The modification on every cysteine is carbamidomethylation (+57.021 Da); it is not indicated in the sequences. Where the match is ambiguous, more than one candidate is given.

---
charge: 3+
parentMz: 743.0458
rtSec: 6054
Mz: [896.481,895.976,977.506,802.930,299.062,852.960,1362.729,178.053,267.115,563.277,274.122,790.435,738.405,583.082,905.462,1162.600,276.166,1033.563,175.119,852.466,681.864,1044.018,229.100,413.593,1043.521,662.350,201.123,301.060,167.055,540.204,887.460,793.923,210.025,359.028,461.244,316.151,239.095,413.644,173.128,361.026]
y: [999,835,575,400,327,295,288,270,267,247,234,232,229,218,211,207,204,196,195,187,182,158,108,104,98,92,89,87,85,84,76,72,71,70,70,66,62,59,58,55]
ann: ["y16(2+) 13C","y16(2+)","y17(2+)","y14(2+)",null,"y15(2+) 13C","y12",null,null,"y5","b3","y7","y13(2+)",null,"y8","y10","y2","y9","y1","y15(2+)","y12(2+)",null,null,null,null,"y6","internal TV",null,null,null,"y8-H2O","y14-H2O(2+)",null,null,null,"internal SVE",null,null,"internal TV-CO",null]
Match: AAMYSVEITVEKDKVTGETR 0.99
Elemental formula: C95H159N25O34S | Monoisotopic mass: 2226.1202 Da | Error: -2.1 ppm | Bonds covered: 14 of 19 | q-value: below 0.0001 | Species: Mus musculus | Neutral mass: 2226.116 Da | Order taken from the database: A1-M3, T9-V10, T16-E18

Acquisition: The sample derives from Mus musculus. Experimental condition: strain: conditionally immortalized mouse podocyte line; material: differentiated podocytes (cultured cells); treatment: dasatinib; dose: 2 µM; time: 1 h treatment; extract: phosphotyrosine immunoprecipitation, in-gel trypsin digest. Digestion was done with trypsin. Measurements were performed with Q Exactive as the instrument.